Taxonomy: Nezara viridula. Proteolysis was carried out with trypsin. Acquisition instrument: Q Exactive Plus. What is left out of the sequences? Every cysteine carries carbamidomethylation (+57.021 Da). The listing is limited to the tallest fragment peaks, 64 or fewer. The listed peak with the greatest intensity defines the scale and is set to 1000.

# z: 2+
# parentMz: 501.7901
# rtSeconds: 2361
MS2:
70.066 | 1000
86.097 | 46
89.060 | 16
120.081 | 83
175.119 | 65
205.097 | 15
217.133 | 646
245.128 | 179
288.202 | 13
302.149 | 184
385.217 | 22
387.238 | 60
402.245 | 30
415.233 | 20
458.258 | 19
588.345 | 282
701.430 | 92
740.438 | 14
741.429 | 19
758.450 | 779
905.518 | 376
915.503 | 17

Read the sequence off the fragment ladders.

The precursor appears at m/z 501.7901 with charge 2+; its neutral mass is 1001.566 Da.

y series, read from the C-terminus, starting from water plus a proton (19.018):
y1 175.119: +156.101 = R
y2 288.202: +113.083 = L/I
y3 402.245: +114.043 = N
y5 588.345: +186.100 = possibly S + V
y6 701.430: +113.085 = L/I
y7 758.450: +57.020 = G
y8 905.518: +147.068 = F
MH+ exceeds the last y ion by 97.05, corresponding to P

b series (read from the N-terminus; start 1.007, a proton):
b2 245.128: +244.121 = possibly F + P, or L/I + M
b3 302.149: +57.021 = G
b4 415.233: +113.084 = L/I

What the steps support is PFGL{186.100}NLR; they leave the rest open. Any L could be I.

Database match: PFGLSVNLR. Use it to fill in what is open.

186.100 Da is SV, whose residues add up to 186.100.
Its calculated mass is 1001.566 Da, and the precursor gives 1001.566.

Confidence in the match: 0.99
Fragment annotation:
70.07 imm(P)
86.10 imm(L/I)
120.08 imm(F)
175.12 y1
205.10 int(FG)
217.13 a2
245.13 b2
288.20 y2
302.15 b3
385.22 y3-NH3
387.24 a4
402.25 y3
415.23 b4
588.35 y5
701.43 y6
740.44 y7-H2O
741.43 y7-NH3
758.45 y7
905.52 y8